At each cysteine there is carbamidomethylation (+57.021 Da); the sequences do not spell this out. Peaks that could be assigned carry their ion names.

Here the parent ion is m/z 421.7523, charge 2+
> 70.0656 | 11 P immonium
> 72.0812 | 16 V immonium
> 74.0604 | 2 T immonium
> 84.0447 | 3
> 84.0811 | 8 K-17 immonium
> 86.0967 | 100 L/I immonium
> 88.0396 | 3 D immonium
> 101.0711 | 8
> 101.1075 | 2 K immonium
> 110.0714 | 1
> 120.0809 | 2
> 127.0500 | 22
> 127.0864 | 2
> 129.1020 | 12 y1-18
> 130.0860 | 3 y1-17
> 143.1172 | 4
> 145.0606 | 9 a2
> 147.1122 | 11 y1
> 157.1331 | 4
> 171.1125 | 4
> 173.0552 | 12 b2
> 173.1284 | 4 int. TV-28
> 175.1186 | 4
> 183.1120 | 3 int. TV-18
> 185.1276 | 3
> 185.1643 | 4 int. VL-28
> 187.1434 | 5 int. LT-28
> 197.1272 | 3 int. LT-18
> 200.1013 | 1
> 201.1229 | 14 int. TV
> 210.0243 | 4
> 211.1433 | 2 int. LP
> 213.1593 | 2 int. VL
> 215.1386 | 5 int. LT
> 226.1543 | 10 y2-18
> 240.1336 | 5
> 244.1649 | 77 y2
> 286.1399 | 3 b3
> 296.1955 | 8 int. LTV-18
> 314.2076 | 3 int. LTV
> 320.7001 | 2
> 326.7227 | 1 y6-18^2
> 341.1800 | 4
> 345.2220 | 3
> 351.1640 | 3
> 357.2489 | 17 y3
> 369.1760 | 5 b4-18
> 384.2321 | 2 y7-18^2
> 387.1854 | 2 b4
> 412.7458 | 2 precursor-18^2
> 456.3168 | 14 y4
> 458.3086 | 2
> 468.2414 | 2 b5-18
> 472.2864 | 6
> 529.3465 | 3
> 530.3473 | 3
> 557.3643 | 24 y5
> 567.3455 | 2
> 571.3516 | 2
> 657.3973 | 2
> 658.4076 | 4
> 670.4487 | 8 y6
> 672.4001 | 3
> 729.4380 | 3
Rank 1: GDLTVLPK [almost certain, 99%]
Modifications: none
Elemental formula: C38H67N9O12
Monoisotopic mass: 841.4909 Da
Precursor error: -1.0 ppm
Bond coverage: 6 of 7
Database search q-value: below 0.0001
Taxon: Amycolatopsis mediterranei
Observed mass: 841.490 Da

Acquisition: The sample originates from Amycolatopsis mediterranei S699. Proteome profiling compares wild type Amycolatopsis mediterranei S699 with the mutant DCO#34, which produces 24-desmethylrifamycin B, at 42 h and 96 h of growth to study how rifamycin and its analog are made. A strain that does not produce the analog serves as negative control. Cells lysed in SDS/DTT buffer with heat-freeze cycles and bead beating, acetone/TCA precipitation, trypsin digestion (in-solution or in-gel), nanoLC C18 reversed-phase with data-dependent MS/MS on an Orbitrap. Digestion of the proteins employed trypsin. Instrument used: Q Exactive.